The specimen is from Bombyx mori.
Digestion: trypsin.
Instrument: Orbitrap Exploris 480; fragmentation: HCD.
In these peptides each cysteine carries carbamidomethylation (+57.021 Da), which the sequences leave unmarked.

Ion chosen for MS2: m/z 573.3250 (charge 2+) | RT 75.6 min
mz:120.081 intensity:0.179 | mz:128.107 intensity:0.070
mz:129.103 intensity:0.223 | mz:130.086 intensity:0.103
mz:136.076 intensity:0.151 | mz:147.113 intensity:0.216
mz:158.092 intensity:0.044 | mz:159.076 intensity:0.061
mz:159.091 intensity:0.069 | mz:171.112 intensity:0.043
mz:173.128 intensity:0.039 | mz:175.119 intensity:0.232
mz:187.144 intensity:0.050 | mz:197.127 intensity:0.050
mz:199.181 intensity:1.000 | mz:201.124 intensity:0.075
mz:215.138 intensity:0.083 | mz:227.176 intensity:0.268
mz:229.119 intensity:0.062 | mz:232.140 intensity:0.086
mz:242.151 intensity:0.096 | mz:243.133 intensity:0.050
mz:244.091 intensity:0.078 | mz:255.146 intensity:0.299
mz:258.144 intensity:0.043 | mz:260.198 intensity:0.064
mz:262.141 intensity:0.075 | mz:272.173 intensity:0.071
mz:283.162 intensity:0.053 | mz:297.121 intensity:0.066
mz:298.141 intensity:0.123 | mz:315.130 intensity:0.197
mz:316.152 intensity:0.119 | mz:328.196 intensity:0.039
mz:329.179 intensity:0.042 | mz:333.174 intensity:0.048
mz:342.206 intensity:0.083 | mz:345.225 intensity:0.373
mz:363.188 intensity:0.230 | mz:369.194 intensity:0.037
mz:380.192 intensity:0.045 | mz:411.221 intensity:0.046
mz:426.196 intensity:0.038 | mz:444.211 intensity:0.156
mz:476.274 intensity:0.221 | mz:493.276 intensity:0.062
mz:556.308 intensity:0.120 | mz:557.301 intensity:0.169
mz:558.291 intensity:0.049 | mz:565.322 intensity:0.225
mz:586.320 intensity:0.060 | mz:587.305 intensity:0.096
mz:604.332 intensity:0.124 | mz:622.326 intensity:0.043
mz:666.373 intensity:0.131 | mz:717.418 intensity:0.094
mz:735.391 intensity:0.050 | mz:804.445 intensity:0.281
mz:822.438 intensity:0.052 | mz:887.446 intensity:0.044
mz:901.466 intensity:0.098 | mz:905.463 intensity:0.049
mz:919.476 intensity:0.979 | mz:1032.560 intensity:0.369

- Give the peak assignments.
  y1 = 147.113; y2 = 262.141; y3 = 363.188; y4 = 476.274; y5 = 604.332; y6 = 717.418; y7 = 804.445; y8 = 919.476; y9 = 1032.560; b2 = 227.176; b3 = 342.206; y1-H2O = 129.103; y1-NH3 = 130.086; y5-H2O = 586.320; y5-NH3 = 587.305; y8-H2O = 901.466; b4-H2O = 411.221; a2 = 199.181; int SL-CO = 173.128; int LT-CO = 187.144; int LT-H2O = 197.127; int SL = 201.124; int LT = 215.138; int LD = 229.119; int LQ = 242.151; int LDS-H2O = 298.141; int LDS = 316.152; int DSLQ = 444.211

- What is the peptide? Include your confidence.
  ILDSLQLTDK
Probability: 99%
Looks chimeric with: IIEHLESTLEDADGVTPVHGR, charge 4, m/z 572.79; its peaks: y1 = 175.119; y2 = 232.140; b4 = 493.276; y5 = 565.322; y6 = 666.373; b7 = 822.438